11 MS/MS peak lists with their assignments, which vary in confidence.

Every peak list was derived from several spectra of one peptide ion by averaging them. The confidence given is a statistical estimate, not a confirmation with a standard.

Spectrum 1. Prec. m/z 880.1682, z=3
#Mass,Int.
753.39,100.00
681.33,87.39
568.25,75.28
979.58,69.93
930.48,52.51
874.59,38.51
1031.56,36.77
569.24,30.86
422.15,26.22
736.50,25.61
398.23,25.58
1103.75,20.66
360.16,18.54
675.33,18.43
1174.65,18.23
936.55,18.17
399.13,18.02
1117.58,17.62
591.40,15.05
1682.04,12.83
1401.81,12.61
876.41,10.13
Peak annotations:
398.23 b(7)²⁺
568.25 b(5)
569.24 b(5) 13C
675.33 y(12)-NH3²⁺
681.33 b(6)
930.48 y(8)
979.58 y(18)²⁺
1103.75 b(10)
1174.65 a(11)
1401.81 b(13)
Candidates, best first: {"(ac)-AGLHFLLVPLVAQGHIIPM(ox)VDLAR": "90%"}
Share of listed intensity explained: 55%
Residues whose order the peaks leave open: A1-F5, V8-L10, V11-Q13, G14-I16, I17-R24

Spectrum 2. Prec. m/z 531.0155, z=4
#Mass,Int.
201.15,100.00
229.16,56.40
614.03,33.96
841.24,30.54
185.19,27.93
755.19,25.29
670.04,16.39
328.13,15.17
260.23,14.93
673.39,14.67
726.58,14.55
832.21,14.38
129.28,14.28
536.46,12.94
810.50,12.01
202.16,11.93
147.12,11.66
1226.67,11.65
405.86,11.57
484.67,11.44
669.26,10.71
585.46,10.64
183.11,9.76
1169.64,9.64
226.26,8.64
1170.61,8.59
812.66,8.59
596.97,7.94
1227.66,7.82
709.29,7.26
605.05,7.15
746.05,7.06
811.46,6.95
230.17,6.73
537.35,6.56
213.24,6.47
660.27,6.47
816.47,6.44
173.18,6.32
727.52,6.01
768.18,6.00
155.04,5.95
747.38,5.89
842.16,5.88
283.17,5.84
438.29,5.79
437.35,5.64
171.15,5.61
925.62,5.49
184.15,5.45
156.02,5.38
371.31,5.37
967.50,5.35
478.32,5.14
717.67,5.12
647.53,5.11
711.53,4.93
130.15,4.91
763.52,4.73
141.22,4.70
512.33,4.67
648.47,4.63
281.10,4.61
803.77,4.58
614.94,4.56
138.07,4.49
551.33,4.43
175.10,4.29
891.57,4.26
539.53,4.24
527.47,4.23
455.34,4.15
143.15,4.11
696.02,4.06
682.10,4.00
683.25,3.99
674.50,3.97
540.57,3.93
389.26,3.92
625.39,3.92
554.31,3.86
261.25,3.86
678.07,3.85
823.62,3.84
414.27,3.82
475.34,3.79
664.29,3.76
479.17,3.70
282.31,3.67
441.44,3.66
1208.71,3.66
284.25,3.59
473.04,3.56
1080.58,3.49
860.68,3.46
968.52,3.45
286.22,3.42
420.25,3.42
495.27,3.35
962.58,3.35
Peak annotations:
147.12 y(1)
201.15 a(2)
229.16 b(2)
260.23 y(2)
328.13 b(3)
371.31 y(3)-H2O
389.26 y(3)
405.86 y(6)²⁺
441.44 b(4)
484.67 y(12)³⁺
536.46 y(4)
585.46 y(9)²⁺
614.03 y(10)²⁺
673.39 y(5)
674.50 y(5) 13C
726.58 y(12)²⁺
755.19 y(13)²⁺
810.50 y(6)
811.46 y(6) 13C
812.66 y(14)²⁺
841.24 y(15)²⁺
925.62 y(7)
1169.64 y(9)
1170.61 y(9) 13C
1226.67 y(10)
1227.66 y(10) 13C
Candidates, best first: {"DLVIGN(deam)GPQGPFDHHFELK": "80%", "DLVIGNGPQ(deam)GPFDHHFELK": "20%"}
Localization is not certain.

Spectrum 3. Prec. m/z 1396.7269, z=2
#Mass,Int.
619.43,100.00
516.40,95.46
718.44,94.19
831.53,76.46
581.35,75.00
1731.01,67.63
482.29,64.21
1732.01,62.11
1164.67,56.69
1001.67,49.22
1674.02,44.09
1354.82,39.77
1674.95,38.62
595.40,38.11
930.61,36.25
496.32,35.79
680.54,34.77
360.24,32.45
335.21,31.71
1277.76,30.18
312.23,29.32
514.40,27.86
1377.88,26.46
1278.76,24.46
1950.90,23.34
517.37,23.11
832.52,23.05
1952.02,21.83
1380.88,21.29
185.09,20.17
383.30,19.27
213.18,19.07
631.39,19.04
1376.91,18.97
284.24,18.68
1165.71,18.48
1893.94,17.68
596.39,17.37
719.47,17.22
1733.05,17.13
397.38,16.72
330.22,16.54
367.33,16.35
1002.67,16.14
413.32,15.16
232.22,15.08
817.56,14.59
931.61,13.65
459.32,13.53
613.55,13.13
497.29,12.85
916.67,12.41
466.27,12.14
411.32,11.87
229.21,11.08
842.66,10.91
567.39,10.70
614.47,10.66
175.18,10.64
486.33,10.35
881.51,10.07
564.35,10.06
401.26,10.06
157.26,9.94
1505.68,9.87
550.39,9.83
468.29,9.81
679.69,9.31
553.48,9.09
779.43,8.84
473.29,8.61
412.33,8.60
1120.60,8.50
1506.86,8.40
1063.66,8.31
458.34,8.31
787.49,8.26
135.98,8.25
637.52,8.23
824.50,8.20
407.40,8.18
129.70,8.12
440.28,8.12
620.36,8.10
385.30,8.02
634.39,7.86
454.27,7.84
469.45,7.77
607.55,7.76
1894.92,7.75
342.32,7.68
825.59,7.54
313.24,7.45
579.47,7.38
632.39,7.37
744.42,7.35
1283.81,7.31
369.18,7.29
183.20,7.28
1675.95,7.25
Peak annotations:
157.26 a(2)
175.18 y(1)
185.09 b(2)
232.22 y(2)
284.24 b(3)
342.32 y(3)-H2O
360.24 y(3)
385.30 a(4)
413.32 b(4)
459.32 y(4)
486.33 a(5)
496.32 b(5)-H2O
497.29 b(5)-H2O 13C
514.40 b(5)
516.40 y(5)
517.37 y(5) 13C
595.40 b(6)-H2O
596.39 b(6)-H2O 13C
613.55 b(6)
631.39 y(6)
632.39 y(6) 13C
718.44 y(7)
719.47 y(7) 13C
744.42 y(14)-H2O²⁺
824.50 b(8)-H2O
831.53 y(8)
832.52 y(8) 13C
842.66 b(8)
881.51 b(9)-H2O
930.61 y(9)
931.61 y(9) 13C
1001.67 y(10)
1002.67 y(10) 13C
1164.67 y(11)
1165.71 y(11) 13C
1277.76 y(12)
1278.76 y(12) 13C
1376.91 y(13)
1674.02 y(16)
1674.95 y(16) 13C
1731.01 y(17)
1732.01 y(17) 13C
1893.94 y(18)
1894.92 y(18) 13C
Candidates, best first: {"AIVETVQTGYGPAEVIYAVLSN(deam)GVQGR": "99%"}
Share of listed intensity explained: 57%
Residues whose order the peaks leave open: A1-I2, Q7-T8, P12-E14

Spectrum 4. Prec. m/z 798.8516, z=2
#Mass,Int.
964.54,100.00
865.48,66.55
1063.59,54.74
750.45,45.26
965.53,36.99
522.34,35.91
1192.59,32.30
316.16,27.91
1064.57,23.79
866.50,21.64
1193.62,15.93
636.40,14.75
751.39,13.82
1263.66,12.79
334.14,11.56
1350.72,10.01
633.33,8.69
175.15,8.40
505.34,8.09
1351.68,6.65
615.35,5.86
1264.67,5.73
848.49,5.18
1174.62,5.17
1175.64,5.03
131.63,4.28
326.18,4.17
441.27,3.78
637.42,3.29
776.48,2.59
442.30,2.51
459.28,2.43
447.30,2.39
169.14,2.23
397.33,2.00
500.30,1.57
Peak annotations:
175.15 y(1)
316.16 b(3)-H2O
334.14 b(3)
505.34 y(4)-NH3
522.34 y(4)
615.35 b(6)-H2O
633.33 b(6)
636.40 y(5)
637.42 y(5) 13C
750.45 y(6)
751.39 y(6) 13C
848.49 y(7)-NH3
865.48 y(7)
866.50 y(7) 13C
964.54 y(8)
965.53 y(8) 13C
1063.59 y(9)
1064.57 y(9) 13C
1174.62 y(10)-H2O
1192.59 y(10)
1193.62 y(10) 13C
1263.66 y(11)
1264.67 y(11) 13C
1350.72 y(12)
1351.68 y(12) 13C
Candidates, best first: {"DMSAEVVDNNPYSR": "99%"}
Share of listed intensity explained: 95%
Residues whose order the peaks leave open: D1-M2, P11-S13

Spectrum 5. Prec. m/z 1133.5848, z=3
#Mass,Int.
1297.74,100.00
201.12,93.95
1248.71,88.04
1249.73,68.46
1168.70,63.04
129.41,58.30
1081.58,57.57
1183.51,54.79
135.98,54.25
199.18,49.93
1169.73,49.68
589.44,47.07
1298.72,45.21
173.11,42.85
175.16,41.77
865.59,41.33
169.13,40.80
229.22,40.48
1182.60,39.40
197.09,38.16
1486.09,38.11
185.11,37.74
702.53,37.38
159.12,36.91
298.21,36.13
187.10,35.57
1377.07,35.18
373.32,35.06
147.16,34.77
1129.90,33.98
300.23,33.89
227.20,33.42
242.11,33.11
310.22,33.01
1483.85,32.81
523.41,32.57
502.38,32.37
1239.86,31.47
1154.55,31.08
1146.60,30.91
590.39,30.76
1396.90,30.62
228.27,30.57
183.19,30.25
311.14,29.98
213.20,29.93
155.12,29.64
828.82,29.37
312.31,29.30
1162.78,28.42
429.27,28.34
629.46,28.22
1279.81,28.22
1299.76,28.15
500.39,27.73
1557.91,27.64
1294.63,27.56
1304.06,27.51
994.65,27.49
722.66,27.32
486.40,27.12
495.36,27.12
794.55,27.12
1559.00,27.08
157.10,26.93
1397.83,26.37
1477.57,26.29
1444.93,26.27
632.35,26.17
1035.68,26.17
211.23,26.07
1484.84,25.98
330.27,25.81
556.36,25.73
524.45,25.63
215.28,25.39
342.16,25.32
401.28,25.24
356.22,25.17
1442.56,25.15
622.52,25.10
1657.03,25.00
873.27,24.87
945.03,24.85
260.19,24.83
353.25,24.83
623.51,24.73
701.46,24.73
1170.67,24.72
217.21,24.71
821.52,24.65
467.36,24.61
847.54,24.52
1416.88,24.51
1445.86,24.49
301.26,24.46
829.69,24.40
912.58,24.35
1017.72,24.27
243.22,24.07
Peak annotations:
135.98 imm Y
147.16 y(1)
173.11 a(2)
183.19 b(2)-H2O
201.12 b(2)
260.19 y(2)
300.23 b(3)
373.32 y(3)
401.28 a(4)
429.27 b(4)
502.38 y(4)
589.44 y(5)
702.53 y(6)
794.55 b(7)
847.54 y(7)-H2O
865.59 y(7)
994.65 y(8)
1035.68 b(9)
1081.58 y(9)
1154.55 y(21)²⁺
1168.70 y(10)
1169.73 y(10) 13C
1182.60 y(22)²⁺
1248.71 b(11)
1249.73 b(11) 13C
1279.81 y(11)-H2O
1297.74 y(11)
1298.72 y(11) 13C
1377.07 y(25)²⁺
1396.90 y(12)
1397.83 y(12) 13C
1442.56 y(26)²⁺
1444.93 b(13)
1445.86 b(13) 13C
1483.85 y(13)
1484.84 y(13) 13C
1486.09 y(27)²⁺
1557.91 b(14)
1559.00 b(14) 13C
1657.03 b(15)
Candidates, best first: {"AEVESMFQLGRPVLVGTTSVESSEYLSELLK": "99%"}
Share of listed intensity explained: 47%
Residues whose order the peaks leave open: A1-E2, Q8-L9, P12-V13, G16-T18

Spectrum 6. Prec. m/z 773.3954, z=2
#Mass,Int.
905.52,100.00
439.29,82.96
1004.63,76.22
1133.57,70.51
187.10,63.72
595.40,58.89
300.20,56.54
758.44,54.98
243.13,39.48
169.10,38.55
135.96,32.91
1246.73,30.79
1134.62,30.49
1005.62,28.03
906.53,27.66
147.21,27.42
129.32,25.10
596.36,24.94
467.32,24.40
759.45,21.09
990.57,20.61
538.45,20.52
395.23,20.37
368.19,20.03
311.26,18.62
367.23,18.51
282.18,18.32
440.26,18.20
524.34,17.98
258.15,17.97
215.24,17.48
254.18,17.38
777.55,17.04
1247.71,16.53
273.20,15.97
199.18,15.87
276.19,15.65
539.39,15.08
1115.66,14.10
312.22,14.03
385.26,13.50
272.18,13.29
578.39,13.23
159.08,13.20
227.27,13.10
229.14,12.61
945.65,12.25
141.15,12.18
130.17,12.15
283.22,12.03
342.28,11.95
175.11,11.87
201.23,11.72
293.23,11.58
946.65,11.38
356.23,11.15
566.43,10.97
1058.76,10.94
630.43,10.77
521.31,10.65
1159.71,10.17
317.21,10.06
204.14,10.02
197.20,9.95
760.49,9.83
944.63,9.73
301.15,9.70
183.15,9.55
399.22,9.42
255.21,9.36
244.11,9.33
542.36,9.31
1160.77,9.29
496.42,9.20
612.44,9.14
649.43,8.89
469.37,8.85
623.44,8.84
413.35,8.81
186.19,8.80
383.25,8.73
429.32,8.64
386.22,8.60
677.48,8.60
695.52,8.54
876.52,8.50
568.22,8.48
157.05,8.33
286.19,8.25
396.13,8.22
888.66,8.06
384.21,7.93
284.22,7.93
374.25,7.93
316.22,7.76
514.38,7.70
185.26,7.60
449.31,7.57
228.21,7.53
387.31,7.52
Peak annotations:
135.96 imm Y
147.21 y(1)
159.08 a(2)
169.10 b(2)-H2O
187.10 b(2)
272.18 a(3)
276.19 y(2)
282.18 b(3)-H2O
300.20 b(3)
385.26 a(4)
395.23 b(4)-H2O
413.35 b(4)
439.29 y(3)
440.26 y(3) 13C
514.38 a(5)
521.31 y(4)-NH3
524.34 b(5)-H2O
538.45 y(4)
542.36 b(5)
578.39 y(5)-NH3
595.40 y(5)
596.36 y(5) 13C
623.44 b(6)-H2O
758.44 y(6)
759.45 y(6) 13C
905.52 y(7)
906.53 y(7) 13C
990.57 b(9)-H2O
1004.63 y(8)
1005.62 y(8) 13C
1115.66 y(9)-H2O
1133.57 y(9)
1134.62 y(9) 13C
1246.73 y(10)
1247.71 y(10) 13C
Candidates, best first: {"EGLLEVFYGVYEK": "99%"}
Share of listed intensity explained: 59%
Residues whose order the peaks leave open: E1-G2

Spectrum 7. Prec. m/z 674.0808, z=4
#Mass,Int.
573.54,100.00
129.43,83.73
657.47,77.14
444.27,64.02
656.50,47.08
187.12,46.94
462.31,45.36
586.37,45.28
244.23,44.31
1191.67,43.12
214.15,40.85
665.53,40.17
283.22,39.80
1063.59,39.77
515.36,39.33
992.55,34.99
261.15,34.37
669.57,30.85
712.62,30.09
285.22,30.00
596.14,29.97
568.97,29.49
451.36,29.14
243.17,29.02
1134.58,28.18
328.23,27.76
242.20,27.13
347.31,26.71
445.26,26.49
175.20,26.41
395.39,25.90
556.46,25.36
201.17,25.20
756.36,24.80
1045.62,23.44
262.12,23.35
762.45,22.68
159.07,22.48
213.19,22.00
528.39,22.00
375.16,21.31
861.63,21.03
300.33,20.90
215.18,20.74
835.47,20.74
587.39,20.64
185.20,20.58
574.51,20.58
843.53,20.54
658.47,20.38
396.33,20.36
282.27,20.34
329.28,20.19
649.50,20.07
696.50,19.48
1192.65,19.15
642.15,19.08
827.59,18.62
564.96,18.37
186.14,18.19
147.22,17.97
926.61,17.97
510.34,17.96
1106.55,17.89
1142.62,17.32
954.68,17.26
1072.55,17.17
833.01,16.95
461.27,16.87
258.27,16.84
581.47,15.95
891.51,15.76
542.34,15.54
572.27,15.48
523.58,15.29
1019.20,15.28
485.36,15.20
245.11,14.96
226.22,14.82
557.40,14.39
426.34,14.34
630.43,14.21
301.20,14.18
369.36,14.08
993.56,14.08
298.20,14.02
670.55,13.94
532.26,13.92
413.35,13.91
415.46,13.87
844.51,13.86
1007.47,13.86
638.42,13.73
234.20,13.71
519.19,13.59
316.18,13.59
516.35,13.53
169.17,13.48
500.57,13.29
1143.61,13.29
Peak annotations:
147.22 y(1)
243.17 b(4)²⁺
258.27 y(5)²⁺ or y(2)-H2O
328.23 a(3)
347.31 y(3)
426.34 y(4)-H2O
444.27 y(4)
445.26 y(4) 13C
485.36 b(4)
515.36 y(5)
516.35 y(5) 13C
528.39 a(5)
586.37 y(6)
587.39 y(6) 13C
657.47 y(7)
658.47 y(7) 13C
712.62 y(15)²⁺
756.36 b(7)
827.59 b(8)
833.01 b(16)²⁺
843.53 y(9)
844.51 y(9) 13C
861.63 b(17)²⁺
954.68 b(19)²⁺
1019.20 b(20)²⁺
1142.62 b(11)
1143.61 b(11) 13C
Candidates, best first: {"ARQEALSAEADKPPAEGEGEAAAPAEK": "99%"}
Share of listed intensity explained: 28%
Residues whose order the peaks leave open: A1-E4, A5-S7, E9-D11, P13-E16, A25-E26

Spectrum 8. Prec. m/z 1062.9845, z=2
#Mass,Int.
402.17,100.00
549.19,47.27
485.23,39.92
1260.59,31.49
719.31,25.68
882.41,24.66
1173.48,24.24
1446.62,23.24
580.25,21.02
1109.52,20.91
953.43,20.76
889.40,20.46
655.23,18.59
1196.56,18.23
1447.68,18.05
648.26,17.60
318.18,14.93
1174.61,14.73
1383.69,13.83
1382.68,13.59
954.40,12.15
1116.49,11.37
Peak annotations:
318.18 b(3)
402.17 y(4)
549.19 y(5)
580.25 b(5)
648.26 y(6)
719.31 y(7)
882.41 y(8)
953.43 y(9)
954.40 y(9) 13C
1116.49 y(10)
1173.48 y(11)
1174.61 y(11) 13C
1260.59 y(12)
1446.62 y(14)
1447.68 y(14) 13C
Candidates, best first: {"AFVDM(ox)VDASGYAYAVM(ox)PSAK": "99%"}
Share of listed intensity explained: 74%
Residues whose order the peaks leave open: A1-V3, D4-M5, D7-A8, P17-K20

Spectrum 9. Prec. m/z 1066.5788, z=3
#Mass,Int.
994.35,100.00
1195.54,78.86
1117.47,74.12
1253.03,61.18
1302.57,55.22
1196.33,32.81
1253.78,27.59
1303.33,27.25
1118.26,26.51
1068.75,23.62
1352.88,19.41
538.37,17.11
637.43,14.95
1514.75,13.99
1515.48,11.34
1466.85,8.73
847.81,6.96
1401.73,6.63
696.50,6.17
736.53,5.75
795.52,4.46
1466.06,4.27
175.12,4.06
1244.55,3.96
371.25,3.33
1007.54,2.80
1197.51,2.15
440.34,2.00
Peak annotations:
175.12 y(1)
847.81 y(18)²⁺
994.35 y(21)²⁺
1117.47 y(23)²⁺
1195.54 y(25)²⁺
1253.03 y(26)²⁺
1302.57 y(27)²⁺
1401.73 y(29)²⁺
1466.06 y(30)²⁺
1466.85 y(16)
1514.75 y(31)²⁺
Candidates, best first: {"AVPEVVVDGVVFPPVARPPGSAGSHFLGGAGVR": "90%"}
Share of listed intensity explained: 64%
Residues whose order the peaks leave open: A1-V2, G9-V10, V11-F12, P13-V15, A16-R17, P18-V32

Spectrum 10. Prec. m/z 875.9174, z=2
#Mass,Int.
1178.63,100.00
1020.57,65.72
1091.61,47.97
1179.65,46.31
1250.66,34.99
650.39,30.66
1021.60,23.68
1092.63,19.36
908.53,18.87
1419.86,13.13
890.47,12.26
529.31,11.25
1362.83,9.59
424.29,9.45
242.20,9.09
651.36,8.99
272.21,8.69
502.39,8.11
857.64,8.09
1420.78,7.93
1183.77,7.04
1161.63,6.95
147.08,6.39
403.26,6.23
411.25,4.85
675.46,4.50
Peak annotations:
502.39 b(5)
650.39 y(6)
651.36 y(6) 13C
890.47 y(8)-NH3
1020.57 y(9)
1021.60 y(9) 13C
1091.61 y(10)
1092.63 y(10) 13C
1161.63 y(11)-NH3
1178.63 y(11)
1179.65 y(11) 13C
1362.83 y(13)
1419.86 y(14)
1420.78 y(14) 13C
Candidates, best first: {"AMEGLASALQETSAESR": "90%"}
Share of listed intensity explained: 76%
Residues whose order the peaks leave open: A1-E3, L9-E11, T12-R17

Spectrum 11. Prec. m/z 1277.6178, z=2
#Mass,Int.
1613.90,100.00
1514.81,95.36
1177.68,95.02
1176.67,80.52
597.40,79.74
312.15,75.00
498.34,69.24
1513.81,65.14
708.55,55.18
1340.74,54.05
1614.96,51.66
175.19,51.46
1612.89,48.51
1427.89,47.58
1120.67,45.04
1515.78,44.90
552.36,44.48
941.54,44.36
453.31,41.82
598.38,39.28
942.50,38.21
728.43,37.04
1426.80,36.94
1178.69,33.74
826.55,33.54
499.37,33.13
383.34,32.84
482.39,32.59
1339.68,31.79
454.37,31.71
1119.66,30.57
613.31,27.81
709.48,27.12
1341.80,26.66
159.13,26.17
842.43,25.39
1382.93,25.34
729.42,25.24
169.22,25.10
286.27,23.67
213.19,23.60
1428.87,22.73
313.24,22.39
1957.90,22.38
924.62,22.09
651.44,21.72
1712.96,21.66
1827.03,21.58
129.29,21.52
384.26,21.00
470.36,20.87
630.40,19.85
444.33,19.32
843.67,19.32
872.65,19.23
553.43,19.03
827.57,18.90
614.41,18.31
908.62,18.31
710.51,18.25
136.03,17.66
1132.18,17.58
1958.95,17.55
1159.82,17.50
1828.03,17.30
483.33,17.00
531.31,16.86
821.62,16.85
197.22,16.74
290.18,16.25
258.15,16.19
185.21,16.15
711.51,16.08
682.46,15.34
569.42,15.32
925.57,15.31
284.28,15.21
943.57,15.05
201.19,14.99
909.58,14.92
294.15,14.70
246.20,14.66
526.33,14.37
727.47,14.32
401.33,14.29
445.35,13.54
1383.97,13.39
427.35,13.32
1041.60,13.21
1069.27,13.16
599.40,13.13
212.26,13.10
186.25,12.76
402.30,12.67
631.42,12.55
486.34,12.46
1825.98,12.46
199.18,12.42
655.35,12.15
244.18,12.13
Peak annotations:
136.03 imm Y
159.13 imm W
175.19 y(1)
185.21 a(2)
213.19 b(2)
284.28 a(3)
290.18 y(2)
294.15 b(3)-H2O
312.15 b(3)
453.31 y(3)
470.36 a(4)
498.34 b(4)
552.36 y(4)
553.43 y(4) 13C
569.42 a(5)
597.40 b(5)
598.38 b(5) 13C
651.44 y(5)
708.55 y(6)
709.48 y(6) 13C
728.43 b(6)
821.62 y(7)
908.62 y(8)
1041.60 b(9)
1119.66 y(10)
1176.67 y(11)
1339.68 y(12)
1426.80 y(13)
1513.81 y(14)
1514.81 b(14)-H2O
1515.78 b(14)-H2O 13C
1612.89 y(15)
1827.03 y(17)
1828.03 y(17) 13C
1957.90 y(18)
1958.95 y(18) 13C
Candidates, best first: {"DPVWVMN(deam)VVSSYGPNSLGVVYDR": "60%", "DPVWVMNVVSSYGPN(deam)SLGVVYDR": "35%"}
Localization is not certain.

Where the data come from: Sample source (organism): Zea mays. Fragmentation: HCD. Fragments were measured at unit resolution, so match them within 0.5 m/z.